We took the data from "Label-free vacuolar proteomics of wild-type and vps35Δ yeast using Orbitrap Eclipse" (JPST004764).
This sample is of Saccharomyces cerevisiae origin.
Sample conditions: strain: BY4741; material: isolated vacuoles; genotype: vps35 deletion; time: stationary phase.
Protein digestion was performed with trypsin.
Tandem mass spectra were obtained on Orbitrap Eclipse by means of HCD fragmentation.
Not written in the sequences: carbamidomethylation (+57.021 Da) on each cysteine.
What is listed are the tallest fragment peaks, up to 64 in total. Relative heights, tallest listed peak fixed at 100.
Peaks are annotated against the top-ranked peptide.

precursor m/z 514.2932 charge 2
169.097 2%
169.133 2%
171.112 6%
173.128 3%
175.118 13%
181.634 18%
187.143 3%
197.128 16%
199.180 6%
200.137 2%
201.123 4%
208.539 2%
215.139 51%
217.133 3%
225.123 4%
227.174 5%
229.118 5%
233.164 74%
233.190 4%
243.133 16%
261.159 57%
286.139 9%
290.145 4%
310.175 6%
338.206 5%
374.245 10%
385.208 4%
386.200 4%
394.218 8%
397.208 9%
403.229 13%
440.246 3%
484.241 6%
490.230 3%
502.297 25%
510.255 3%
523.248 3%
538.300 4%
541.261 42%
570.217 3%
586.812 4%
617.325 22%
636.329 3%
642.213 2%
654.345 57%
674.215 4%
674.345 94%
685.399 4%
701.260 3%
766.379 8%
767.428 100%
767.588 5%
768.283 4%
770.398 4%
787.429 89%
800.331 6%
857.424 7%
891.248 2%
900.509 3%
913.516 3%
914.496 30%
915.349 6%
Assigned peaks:
171.112	int. LG
199.180	int. IL-CO
227.174	int. IL
233.164	a(2)
261.159	b(2)
310.175	y(2)
374.245	b(3)
397.208	y(3)
484.241	y(4)
523.248	y(5)-H2O
541.261	y(5)
636.329	y(6)-H2O
654.345	y(6)
767.428	y(7)
914.496	y(8)
First choice: IFILGSSYK
Probability correct: 99%
Not ruled out: n/a
Formula: C50H78N10O13
Calculated monoisotopic mass: 1026.5750 Da
Bonds covered: 7 of 8
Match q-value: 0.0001
Protein match: CRAL-TRIO domain-containing protein YKL091C (YKL091C, P33324)
Species: Saccharomyces cerevisiae
Observed mass: 1026.572 Da
Order not fixed by the main ion series: Y8-K9